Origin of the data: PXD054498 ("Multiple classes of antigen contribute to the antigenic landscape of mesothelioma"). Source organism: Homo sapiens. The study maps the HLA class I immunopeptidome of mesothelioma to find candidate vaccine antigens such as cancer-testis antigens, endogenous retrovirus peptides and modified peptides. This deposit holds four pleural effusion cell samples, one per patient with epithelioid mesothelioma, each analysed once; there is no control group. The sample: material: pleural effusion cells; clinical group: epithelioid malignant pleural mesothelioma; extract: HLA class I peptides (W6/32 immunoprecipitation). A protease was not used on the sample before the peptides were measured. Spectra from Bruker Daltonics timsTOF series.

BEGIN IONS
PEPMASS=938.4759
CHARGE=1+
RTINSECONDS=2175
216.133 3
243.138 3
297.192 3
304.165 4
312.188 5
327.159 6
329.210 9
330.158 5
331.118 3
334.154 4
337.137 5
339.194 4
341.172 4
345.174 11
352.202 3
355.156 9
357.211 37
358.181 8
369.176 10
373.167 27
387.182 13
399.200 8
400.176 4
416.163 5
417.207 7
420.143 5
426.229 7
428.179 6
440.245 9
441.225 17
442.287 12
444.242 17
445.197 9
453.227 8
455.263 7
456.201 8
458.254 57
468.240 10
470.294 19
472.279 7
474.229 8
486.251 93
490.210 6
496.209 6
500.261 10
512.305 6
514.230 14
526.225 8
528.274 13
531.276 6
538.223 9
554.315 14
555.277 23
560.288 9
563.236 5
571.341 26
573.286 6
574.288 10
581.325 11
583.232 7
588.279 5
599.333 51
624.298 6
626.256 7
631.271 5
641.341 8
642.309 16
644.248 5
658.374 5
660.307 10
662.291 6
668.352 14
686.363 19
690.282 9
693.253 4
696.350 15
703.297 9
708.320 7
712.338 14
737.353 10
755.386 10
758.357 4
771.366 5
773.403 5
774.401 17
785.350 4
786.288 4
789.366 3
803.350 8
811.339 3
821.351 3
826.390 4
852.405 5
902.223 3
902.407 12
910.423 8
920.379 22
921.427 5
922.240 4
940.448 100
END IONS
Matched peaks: 453.227 [y4]; 696.350 [y7 +SGV]; 330.158 [b3 +LES]; 387.182 [b4 +G]; 486.251 [b5 +V]; 599.333 [b6 +I]; 686.363 [b7 +S]; 773.403 [b8 +S]; 369.176 [b4-H2O]; 468.240 [b5-H2O]; 581.325 [b6-H2O]; 668.352 [b7-H2O]; 755.386 [b8-H2O]; 458.254 [a5]; 571.341 [a6]; 658.374 [a7]; 357.211 [SGVI internal]; 373.167 [ESGV internal]
Ranking:
* LESGVISSF (almost certain)
Modifications: none; Molecular formula: C42H67N9O15; Precursor error: -7.5 ppm; Matched intensity: 36%; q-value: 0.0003; From protein: von Willebrand factor A domain-containing protein 5A (VWA5A, O00534); Location: 577-585; Measured neutral mass: 937.469 Da; Stretches of unproven order: L1-E2